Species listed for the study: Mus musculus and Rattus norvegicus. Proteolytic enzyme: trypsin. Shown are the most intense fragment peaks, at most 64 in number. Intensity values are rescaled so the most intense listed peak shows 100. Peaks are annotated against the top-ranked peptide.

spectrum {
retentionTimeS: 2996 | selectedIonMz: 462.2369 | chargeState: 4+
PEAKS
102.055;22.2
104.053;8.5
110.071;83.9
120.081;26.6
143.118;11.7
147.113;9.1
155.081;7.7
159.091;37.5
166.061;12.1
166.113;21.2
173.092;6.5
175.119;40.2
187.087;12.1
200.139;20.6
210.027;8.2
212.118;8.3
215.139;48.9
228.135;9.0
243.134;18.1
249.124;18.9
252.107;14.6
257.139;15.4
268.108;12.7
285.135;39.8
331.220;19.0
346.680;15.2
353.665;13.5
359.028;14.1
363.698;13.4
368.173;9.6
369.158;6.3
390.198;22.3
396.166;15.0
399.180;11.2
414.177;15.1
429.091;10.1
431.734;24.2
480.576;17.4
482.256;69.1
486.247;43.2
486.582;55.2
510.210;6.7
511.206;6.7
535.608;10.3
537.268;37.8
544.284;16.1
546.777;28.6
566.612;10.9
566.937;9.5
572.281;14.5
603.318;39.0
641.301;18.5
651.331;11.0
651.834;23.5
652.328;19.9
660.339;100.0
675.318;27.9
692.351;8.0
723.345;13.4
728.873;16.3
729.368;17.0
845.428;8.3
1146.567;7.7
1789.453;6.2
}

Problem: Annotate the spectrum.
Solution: y1 = 175.119, y2 = 331.220, y2^2 = 166.113, y5 = 692.351, y5^2 = 346.680, y7^2 = 431.734, y8^2 = 482.256, y9^2 = 546.777, y10^2 = 603.318, y11^2 = 660.339, y12^2 = 728.873, y12^3 = 486.247, b2 = 243.134, b3 = 390.198, b5 = 641.301, y4-NH3 = 544.284, y5-NH3 = 675.318, y7-NH3 = 845.428, y11-H2O^2 = 651.331, y11-NH3^2 = 651.834, a2 = 215.139, internal NI-CO = 200.139, internal NI = 228.135, internal HN = 252.107, internal FH-CO = 257.139, internal FH = 285.135, internal EFH-H2O = 396.166, internal FHN = 399.180, internal EFH = 414.177, imm E = 102.055, imm M = 104.053, imm H = 110.071, imm F = 120.081, y12^3 13C = 486.582, y12^2 13C = 729.368

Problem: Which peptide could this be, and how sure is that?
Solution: LEFHNIETGIMTERR (0.99)